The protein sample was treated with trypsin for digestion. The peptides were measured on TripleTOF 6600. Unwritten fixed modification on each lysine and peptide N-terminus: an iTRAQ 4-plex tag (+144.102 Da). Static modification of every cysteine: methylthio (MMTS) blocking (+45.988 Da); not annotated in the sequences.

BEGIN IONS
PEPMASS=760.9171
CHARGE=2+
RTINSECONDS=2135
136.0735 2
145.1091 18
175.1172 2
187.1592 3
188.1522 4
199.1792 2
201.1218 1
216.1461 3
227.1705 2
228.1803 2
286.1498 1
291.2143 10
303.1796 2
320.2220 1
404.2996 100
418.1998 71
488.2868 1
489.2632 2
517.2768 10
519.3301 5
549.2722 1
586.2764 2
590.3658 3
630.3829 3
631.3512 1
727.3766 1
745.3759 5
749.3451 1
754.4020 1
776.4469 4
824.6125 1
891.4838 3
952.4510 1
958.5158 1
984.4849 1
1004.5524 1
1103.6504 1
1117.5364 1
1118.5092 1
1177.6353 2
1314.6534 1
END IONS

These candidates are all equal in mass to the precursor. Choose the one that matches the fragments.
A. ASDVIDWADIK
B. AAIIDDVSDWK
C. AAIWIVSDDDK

Best fit: A

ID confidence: 0.99
Labelled peaks:
m/z 145.1091: cleaved tag
m/z 188.1522: a1
m/z 216.1461: b1
m/z 291.2143: y1
m/z 303.1796: b2
m/z 404.2996: y2
m/z 418.1998: b3
m/z 517.2768: b4
m/z 519.3301: y3
m/z 590.3658: y4
m/z 727.3766: b6-H2O
m/z 745.3759: b6
m/z 776.4469: y5
m/z 891.4838: y6
m/z 984.4849: b8-H2O
m/z 1004.5524: y7
m/z 1117.5364: b9